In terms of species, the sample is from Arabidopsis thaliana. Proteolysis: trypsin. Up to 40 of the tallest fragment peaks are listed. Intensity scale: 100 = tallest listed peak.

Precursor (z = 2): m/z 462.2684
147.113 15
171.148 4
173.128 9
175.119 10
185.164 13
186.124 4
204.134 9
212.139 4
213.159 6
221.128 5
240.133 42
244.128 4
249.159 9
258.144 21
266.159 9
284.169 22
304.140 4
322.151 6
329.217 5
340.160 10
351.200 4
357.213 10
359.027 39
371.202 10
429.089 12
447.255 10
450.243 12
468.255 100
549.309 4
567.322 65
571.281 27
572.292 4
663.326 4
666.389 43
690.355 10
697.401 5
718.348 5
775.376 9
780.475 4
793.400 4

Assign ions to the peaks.
y4 = 468.26; y5 = 567.32; y6 = 666.39; b3-H2O = 240.13; y2 = 284.17; b3 = 258.14; y1 = 147.11; int LV-CO = 185.16; y4-H2O = 450.24; b4 = 357.21; y3 = 371.20; y2-H2O = 266.16; int LV = 213.16; int PSH = 322.15; a4 = 329.22; y5-H2O = 549.31; int PSH-H2O = 304.14

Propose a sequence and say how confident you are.
GSLVVPSHK - 0.99

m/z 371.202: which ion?
m/z 371.202 = y3; the last 3 residues (SHK), charge 1+.

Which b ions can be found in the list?
b3 and b4.

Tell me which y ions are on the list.
y1, y2, y3, y4, y5 and y6.